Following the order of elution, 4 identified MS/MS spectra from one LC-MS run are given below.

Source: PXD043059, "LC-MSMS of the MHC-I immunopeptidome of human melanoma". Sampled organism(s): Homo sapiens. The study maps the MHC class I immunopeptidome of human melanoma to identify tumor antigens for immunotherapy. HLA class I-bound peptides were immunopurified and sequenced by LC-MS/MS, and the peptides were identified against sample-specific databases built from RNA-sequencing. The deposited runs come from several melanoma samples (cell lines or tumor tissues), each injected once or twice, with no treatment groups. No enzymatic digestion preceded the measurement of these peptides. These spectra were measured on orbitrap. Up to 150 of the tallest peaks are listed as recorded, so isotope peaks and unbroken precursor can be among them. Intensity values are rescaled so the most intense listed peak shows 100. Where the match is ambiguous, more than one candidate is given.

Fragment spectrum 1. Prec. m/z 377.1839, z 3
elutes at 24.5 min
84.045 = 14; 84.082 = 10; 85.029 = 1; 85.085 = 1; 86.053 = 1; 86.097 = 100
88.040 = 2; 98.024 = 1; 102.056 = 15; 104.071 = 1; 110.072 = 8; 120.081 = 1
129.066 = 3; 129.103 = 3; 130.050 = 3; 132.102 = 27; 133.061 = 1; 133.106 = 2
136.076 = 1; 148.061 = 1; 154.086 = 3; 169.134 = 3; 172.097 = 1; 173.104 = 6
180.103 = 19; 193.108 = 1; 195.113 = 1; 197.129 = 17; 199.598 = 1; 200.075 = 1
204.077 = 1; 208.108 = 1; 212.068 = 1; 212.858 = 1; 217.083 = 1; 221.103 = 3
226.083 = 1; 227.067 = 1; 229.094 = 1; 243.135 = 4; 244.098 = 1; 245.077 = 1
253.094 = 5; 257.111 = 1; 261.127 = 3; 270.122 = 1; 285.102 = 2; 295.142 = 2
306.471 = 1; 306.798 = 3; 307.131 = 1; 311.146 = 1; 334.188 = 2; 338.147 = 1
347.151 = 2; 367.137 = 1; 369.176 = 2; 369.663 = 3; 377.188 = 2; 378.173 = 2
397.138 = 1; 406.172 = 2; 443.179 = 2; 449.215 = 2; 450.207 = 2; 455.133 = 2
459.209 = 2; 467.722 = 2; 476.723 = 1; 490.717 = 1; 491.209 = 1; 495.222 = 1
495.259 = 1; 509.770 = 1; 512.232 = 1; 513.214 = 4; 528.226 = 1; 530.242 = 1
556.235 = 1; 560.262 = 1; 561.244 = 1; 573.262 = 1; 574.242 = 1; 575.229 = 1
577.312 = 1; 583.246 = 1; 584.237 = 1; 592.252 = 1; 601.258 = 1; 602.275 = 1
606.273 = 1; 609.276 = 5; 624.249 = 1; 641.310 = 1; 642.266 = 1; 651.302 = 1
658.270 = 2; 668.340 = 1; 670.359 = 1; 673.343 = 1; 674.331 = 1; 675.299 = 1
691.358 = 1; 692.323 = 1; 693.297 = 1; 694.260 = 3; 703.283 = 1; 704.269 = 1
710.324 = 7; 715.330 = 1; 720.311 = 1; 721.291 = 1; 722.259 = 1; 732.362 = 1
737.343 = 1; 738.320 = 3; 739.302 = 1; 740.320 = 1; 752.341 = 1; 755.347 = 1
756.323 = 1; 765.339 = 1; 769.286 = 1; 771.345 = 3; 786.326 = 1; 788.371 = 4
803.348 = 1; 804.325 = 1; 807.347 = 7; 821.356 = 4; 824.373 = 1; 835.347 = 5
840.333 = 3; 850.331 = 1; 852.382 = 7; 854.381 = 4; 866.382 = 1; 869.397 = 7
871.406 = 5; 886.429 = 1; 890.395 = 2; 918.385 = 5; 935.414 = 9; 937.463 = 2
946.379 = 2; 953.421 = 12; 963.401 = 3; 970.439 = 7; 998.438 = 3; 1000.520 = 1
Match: LM(ox)HDKNNEI, 0.99
Monoisotopic mass: 1128.5234 Da
Bonds covered: 7 of 8
Protein match: Kinesin-associated protein 3 (KIFAP3, Q92845)
Observed mass: 1128.530 Da
What each peak is: 132.10 [y(1)], 261.13 [b(2)], 199.60 [b(3)²⁺], 513.21 [b(4)], 257.11 [b(4)²⁺], 641.31 [b(5)], 755.35 [b(6)], 869.40 [b(7)], 998.44 [b(8)], 243.14 [y(2)-H2O], 715.33 [y(6)-NH3], 197.13 [b(2)-CH4SO], 334.19 [b(3)-CH4SO], 449.22 [b(4)-CH4SO], 577.31 [b(5)-CH4SO], 691.36 [b(6)-CH4SO], 737.34 [b(6)-H2O], 738.32 [b(6)-NH3], 369.18 [b(6)-H2O²⁺], 369.66 [b(6)-NH3²⁺], 490.72 [b(8)-H2O²⁺], 491.21 [b(8)-NH3²⁺], 970.44 [a(8)], 229.09 [internal NN], 253.09 [internal HD], 285.10 [internal M(ox)H], 528.23 [internal M(ox)HDK], 84.05 [imm E-H2O], 84.08 [imm K-NH3], 86.10 [imm L/I], 88.04 [imm D], 102.06 [imm E], 110.07 [imm H], 85.09 [imm K-NH3 isotope], 133.11 [y(1) isotope]

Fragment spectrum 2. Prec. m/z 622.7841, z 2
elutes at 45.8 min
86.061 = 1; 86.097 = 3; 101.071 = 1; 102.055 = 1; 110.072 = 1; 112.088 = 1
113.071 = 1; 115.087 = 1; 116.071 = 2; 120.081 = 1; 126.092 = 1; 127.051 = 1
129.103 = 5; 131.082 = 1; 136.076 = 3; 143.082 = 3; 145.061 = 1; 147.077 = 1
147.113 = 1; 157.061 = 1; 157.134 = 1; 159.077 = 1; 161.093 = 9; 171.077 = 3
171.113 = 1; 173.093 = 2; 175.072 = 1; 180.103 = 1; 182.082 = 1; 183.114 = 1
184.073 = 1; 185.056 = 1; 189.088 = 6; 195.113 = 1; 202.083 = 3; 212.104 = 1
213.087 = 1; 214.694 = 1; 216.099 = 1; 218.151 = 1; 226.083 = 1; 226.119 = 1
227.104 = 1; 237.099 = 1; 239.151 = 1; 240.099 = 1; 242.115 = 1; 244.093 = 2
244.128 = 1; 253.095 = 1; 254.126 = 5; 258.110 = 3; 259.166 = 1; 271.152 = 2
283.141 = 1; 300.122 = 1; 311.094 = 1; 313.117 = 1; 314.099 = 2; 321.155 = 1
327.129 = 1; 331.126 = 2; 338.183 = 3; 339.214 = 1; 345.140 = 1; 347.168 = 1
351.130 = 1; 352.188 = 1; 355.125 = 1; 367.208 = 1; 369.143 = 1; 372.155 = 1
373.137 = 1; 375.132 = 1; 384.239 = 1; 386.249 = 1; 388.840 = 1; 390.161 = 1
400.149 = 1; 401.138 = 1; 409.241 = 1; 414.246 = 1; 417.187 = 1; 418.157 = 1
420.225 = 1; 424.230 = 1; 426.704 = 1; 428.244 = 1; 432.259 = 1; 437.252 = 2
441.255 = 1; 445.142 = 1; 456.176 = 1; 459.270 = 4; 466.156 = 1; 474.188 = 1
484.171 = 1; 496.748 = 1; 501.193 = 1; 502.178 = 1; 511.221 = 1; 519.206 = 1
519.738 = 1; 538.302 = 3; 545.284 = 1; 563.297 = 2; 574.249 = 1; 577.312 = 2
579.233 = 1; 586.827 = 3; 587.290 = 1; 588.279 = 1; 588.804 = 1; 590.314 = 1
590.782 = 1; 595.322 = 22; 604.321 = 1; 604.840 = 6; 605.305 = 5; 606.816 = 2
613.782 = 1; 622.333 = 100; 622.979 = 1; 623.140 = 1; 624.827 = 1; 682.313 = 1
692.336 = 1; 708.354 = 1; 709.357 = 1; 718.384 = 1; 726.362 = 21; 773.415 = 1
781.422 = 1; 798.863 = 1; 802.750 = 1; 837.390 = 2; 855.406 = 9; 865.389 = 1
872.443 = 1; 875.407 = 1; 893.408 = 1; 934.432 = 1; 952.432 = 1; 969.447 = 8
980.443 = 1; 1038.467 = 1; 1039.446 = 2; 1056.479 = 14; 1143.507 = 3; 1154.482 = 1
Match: TSSNEMGTVRY, 0.99
Monoisotopic mass: 1243.5503 Da
Bonds covered: 10 of 10
Protein match: CAP-Gly domain-containing linker protein 4 (CLIP4, Q8N3C7)
Observed mass: 1243.554 Da
What each peak is: 182.08 [y(1)], 338.18 [y(2)], 437.25 [y(3)], 538.30 [y(4)], 595.32 [y(5)], 726.36 [y(6)], 855.41 [y(7)], 969.45 [y(8)], 1056.48 [y(9)], 1143.51 [y(10)], 189.09 [b(2)], 390.16 [b(4)], 519.21 [b(5)], 321.16 [y(2)-NH3], 420.23 [y(3)-NH3], 577.31 [y(5)-H2O], 708.35 [y(6)-H2O], 837.39 [y(7)-H2O], 1038.47 [y(9)-H2O], 1039.45 [y(9)-NH3], 519.74 [y(9)-H2O²⁺], 171.08 [b(2)-H2O], 258.11 [b(3)-H2O], 372.16 [b(4)-H2O], 373.14 [b(4)-NH3], 501.19 [b(5)-H2O], 502.18 [b(5)-NH3], 161.09 [a(2)], 613.78 [parent-H2O²⁺], 131.08 [internal GT-CO], 147.08 [internal SS-CO], 157.06 [internal SS-H2O], 159.08 [internal GT], 175.07 [internal SS], 184.07 [internal SN-H2O], 202.08 [internal SN], 216.10 [internal NE-CO], 226.08 [internal NE-H2O], 244.09 [internal NE], 313.12 [internal SNE-H2O], 331.13 [internal SNE], 375.13 [internal NEM], 414.25 [internal GTVR], 418.16 [internal SSNE], 102.06 [imm E], 112.09 [imm R-NH3], 136.08 [imm Y], 709.36 [y(6)-H2O isotope]

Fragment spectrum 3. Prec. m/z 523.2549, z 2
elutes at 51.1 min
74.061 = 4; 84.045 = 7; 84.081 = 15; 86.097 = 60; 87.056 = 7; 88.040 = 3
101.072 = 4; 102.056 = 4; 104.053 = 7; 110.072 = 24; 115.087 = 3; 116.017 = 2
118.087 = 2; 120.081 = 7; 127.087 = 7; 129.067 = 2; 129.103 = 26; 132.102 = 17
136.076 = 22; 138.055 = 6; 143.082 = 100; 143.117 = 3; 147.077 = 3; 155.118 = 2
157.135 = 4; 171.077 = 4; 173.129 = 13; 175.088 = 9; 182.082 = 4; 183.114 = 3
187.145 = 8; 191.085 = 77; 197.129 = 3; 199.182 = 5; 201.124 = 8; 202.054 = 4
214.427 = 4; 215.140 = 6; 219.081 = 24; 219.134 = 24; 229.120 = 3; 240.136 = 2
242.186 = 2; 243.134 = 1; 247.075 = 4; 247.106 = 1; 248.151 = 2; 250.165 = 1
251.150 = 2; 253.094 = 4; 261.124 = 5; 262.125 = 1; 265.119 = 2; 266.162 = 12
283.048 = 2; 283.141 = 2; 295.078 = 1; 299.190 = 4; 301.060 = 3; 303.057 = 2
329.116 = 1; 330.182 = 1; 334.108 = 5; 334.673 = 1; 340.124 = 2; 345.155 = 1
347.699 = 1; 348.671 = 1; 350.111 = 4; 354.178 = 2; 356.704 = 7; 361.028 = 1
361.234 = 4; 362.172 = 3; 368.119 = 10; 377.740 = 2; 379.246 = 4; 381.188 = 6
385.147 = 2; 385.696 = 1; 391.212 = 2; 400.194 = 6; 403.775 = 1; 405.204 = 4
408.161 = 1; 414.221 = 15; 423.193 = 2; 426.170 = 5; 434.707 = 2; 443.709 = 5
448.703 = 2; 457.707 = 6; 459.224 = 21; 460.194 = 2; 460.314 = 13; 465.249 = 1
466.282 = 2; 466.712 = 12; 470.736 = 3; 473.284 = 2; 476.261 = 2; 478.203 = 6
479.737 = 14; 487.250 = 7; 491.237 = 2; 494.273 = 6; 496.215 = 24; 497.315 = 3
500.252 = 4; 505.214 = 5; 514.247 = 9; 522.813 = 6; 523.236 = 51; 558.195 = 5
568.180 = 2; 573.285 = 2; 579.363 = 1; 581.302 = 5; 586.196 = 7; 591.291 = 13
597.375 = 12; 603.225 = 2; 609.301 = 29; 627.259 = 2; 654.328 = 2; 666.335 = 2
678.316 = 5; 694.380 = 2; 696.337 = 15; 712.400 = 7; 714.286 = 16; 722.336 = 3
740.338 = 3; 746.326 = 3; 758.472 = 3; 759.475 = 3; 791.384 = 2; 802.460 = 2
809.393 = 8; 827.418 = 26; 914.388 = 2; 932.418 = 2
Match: SMDDHKLSL, 0.90 / AM(ox)DDHKLSL, 0.05
More than one peptide fits the precursor and some of the fragments.
Monoisotopic mass: 1044.4910 Da
Bonds covered: 8 of 8
Protein match: Sodium/potassium-transporting ATPase subunit alpha-1 (ATP1A1, P05023)
Observed mass: 1044.495 Da
What each peak is for the leading candidate: 132.10 [y(1)], 219.13 [y(2)], 460.31 [y(4)], 597.38 [y(5)], 299.19 [y(5)²⁺], 712.40 [y(6)], 356.70 [y(6)²⁺], 414.22 [y(7)²⁺], 479.74 [y(8)²⁺], 219.08 [b(2)], 334.11 [b(3)], 586.20 [b(5)], 714.29 [b(6)], 457.71 [b(8)²⁺], 201.12 [y(2)-H2O], 579.36 [y(5)-H2O], 347.70 [y(6)-H2O²⁺], 470.74 [y(8)-H2O²⁺], 568.18 [b(5)-H2O], 448.70 [b(8)-H2O²⁺], 191.09 [a(2)], 558.20 [a(5)], 514.25 [parent-H2O²⁺], 242.19 [internal KL], 247.08 [internal MD], 253.09 [internal DH], 266.16 [internal HK], 368.12 [internal DDH], 379.25 [internal HKL], 381.19 [internal DHK], 494.27 [internal DHKL], 496.22 [internal DDHK], 84.08 [imm K-NH3], 86.10 [imm L/I], 88.04 [imm D], 104.05 [imm M], 110.07 [imm H]

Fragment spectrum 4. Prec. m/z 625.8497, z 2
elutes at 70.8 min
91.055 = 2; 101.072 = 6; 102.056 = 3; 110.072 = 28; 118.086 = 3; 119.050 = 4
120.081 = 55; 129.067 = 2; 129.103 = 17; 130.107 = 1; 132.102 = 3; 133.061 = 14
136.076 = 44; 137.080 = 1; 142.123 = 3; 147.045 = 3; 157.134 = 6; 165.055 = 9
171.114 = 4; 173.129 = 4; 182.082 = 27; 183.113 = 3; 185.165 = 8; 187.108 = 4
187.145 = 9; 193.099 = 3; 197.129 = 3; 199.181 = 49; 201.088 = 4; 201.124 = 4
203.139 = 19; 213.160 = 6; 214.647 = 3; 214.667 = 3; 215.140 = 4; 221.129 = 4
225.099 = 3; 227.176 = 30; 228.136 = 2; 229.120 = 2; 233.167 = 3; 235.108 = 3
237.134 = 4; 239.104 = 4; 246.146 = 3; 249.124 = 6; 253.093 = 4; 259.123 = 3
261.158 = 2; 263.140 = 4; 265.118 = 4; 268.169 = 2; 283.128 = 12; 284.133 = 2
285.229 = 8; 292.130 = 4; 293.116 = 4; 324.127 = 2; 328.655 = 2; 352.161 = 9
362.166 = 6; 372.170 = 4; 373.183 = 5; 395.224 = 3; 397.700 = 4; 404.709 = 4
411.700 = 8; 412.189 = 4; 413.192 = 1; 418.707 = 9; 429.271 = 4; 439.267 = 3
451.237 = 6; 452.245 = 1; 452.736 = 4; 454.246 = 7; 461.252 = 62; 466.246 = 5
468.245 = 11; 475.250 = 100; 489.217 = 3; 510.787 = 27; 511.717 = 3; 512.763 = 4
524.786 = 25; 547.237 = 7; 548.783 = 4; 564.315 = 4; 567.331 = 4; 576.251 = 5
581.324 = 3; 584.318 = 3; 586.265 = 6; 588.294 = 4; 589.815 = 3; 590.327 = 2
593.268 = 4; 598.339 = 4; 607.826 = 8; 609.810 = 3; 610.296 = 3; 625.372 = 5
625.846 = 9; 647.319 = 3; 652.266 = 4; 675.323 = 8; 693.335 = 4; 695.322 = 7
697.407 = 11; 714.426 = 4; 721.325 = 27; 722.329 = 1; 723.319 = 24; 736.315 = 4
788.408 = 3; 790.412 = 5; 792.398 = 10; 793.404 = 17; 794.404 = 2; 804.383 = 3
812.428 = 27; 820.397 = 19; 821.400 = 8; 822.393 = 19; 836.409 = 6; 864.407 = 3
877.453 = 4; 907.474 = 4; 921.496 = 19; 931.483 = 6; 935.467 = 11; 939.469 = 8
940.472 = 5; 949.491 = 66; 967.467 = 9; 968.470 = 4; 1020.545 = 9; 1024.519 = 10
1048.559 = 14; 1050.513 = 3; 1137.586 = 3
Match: LLFSHVDHVIA, 0.99
Monoisotopic mass: 1249.6819 Da
Bonds covered: 9 of 10
Protein match: Sodium/calcium exchanger 1 (SLC8A1, P32418)
Observed mass: 1249.685 Da
What each peak is: 203.14 [y(2)], 439.27 [y(4)], 790.41 [y(7)], 877.45 [y(8)], 1024.52 [y(9)], 512.76 [y(9)²⁺], 227.18 [b(2)], 598.34 [b(5)], 697.41 [b(6)], 812.43 [b(7)], 949.49 [b(8)], 475.25 [b(8)²⁺], 1048.56 [b(9)], 524.79 [b(9)²⁺], 581.32 [b(10)²⁺], 931.48 [b(8)-H2O], 466.25 [b(8)-H2O²⁺], 199.18 [a(2)], 921.50 [a(8)], 625.85 [parent²⁺], 185.17 [internal VI-CO], 213.16 [internal VI], 225.10 [internal SH], 233.17 [internal LF-CO], 235.11 [internal FS], 237.13 [internal HV], 253.09 [internal DH], 261.16 [internal LF], 352.16 [internal HVD], 372.17 [internal FSH], 110.07 [imm H], 120.08 [imm F]